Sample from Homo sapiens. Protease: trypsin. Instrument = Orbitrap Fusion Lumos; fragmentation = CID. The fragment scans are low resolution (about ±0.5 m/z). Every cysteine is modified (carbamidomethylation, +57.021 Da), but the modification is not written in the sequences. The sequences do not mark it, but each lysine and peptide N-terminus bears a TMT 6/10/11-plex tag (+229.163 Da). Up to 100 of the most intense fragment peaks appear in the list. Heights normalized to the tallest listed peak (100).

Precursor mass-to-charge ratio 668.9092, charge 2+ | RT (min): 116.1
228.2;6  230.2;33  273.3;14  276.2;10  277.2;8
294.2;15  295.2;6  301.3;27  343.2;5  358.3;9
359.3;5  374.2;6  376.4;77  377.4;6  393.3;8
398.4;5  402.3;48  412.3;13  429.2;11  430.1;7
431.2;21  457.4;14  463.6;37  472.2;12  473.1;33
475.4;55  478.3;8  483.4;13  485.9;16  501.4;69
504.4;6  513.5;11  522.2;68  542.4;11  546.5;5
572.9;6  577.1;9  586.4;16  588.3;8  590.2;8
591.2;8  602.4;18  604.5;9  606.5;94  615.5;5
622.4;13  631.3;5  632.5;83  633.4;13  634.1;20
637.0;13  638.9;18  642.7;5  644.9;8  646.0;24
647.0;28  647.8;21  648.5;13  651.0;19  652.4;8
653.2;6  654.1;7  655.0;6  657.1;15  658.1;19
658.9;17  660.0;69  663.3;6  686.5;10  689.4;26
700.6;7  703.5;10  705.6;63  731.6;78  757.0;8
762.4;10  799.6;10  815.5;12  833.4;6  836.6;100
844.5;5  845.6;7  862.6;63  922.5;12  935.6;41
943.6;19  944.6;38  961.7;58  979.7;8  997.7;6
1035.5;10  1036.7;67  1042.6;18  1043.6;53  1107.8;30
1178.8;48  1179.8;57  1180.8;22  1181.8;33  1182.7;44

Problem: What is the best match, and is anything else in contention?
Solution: ATVMVMVK
Estimated confidence: near certain, 99%
Next best: none found

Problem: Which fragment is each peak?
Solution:
- 273.3: a(1)
- 301.3: b(1)
- 358.3: y(1)-H2O
- 374.2: a(2)
- 376.4: y(1)
- 377.4: y(1) isotope
- 402.3: b(2)
- 457.4: y(2)-H2O
- 475.4: y(2)
- 483.4: b(3)-H2O
- 501.4: b(3)
- 604.5: a(4)
- 606.5: y(3)
- 632.5: b(4)
- 633.4: b(4) isotope
- 660.0: parent-H2O++
- 703.5: a(5)
- 705.6: y(4)
- 731.6: b(5)
- 836.6: y(5)
- 844.5: b(6)-H2O
- 845.6: b(6)-NH3
- 862.6: b(6)
- 935.6: y(6)
- 943.6: b(7)-H2O
- 961.7: b(7)
- 1036.7: y(7)

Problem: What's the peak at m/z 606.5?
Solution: The signal at m/z 606.5 is annotated y(3): the last 3 residues (MVK), charge 1+.